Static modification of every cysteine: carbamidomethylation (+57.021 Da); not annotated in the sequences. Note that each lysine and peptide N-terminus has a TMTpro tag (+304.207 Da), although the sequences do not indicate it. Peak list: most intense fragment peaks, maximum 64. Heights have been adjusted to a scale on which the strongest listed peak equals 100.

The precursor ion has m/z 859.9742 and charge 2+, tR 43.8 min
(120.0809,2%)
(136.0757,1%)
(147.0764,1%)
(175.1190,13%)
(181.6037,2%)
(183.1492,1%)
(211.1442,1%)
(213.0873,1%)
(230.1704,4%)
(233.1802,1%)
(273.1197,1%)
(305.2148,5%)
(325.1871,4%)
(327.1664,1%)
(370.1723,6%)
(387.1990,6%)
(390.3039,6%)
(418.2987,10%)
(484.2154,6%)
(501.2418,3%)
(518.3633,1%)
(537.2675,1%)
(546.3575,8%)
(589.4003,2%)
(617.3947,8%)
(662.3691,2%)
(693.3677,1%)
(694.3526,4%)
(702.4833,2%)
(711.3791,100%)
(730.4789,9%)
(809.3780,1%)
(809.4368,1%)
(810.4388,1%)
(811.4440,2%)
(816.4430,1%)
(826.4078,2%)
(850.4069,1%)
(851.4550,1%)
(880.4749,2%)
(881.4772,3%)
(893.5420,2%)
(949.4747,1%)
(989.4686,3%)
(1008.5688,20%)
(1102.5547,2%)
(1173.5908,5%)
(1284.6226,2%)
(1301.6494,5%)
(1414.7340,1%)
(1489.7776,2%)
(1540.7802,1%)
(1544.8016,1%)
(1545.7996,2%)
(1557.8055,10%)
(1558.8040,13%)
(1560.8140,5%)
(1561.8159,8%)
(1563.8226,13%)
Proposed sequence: LQALYDPINPDR
Probability correct: 50%
Could also be: IQALYDPINPDR (50%)
Interpreted peaks for the leading candidate: 175.1190 is y1, 387.1990 is y3, 501.2418 is y4, 711.3791 is y6, 826.4078 is y7, 989.4686 is y8, 1102.5547 is y9, 1173.5908 is y10, 1301.6494 is y11, 418.2987 is b1, 546.3575 is b2, 617.3947 is b3, 730.4789 is b4, 893.5420 is b5, 1008.5688 is b6, 273.1197 is y2-NH3, 370.1723 is y3-NH3, 484.2154 is y4-NH3, 693.3677 is y6-H2O, 694.3526 is y6-NH3, 809.3780 is y7-NH3, 1284.6226 is y11-NH3, 390.3039 is a1, 518.3633 is a2, 589.4003 is a3, 702.4833 is a4, 851.4550 is precursor-NH3 2+, 183.1492 is PI-CO internal, 211.1442 is PI internal, 213.0873 is DP internal, 325.1871 is PIN internal, 537.2675 is PINPD internal, 136.0757 is Imm-Y, 305.2148 is whole tag

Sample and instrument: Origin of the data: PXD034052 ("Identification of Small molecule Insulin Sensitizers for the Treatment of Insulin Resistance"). The sample was taken from Mus musculus. Experimental condition: multiplex: pooled TMTpro-16plex channels of mixed experimental conditions. The protease here was trypsin. Instrument and fragmentation method: Orbitrap Eclipse, HCD.